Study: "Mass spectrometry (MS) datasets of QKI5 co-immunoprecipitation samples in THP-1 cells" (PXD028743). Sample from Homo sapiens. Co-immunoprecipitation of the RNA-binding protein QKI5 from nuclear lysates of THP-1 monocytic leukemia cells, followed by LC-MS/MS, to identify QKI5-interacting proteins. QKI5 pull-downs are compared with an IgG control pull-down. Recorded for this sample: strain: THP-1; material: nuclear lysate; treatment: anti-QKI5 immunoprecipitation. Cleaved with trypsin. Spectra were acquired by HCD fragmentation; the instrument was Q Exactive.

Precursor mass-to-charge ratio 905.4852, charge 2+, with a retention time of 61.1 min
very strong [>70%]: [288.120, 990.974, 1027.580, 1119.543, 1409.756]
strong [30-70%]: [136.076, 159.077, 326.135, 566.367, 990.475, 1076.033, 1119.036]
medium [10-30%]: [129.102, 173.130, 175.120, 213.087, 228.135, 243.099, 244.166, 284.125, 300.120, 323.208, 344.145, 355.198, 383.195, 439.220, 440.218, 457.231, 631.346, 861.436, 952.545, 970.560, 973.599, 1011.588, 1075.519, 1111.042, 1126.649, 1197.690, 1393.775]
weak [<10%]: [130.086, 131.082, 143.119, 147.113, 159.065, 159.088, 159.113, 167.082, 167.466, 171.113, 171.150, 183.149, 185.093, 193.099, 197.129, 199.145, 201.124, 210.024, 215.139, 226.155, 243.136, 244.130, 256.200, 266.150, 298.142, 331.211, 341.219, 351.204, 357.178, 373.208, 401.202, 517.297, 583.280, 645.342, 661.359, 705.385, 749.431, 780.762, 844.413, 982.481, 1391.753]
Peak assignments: y1 +K (147.113), y4 +LQE (517.297), y8 (970.560), y9 +G (1027.580), y10 +V (1126.649), y11 +A (1197.690), y13 +PD (1409.756), y13^2 (705.385), b2 +SA (159.077), b3 +E (288.120), b4 +L (401.202), y1-H2O (129.102), y1-NH3 (130.086), y8-H2O (952.545), y13-H2O (1391.753), b4-H2O (383.195), a2 (131.082), a4 (373.208), internal AVG (228.135), internal PDA (284.125), internal IVQ (341.219), internal PDAVG (440.218)
Proposed peptide: SAELPDAVGP(+15.99)IVQLQEK - 0.60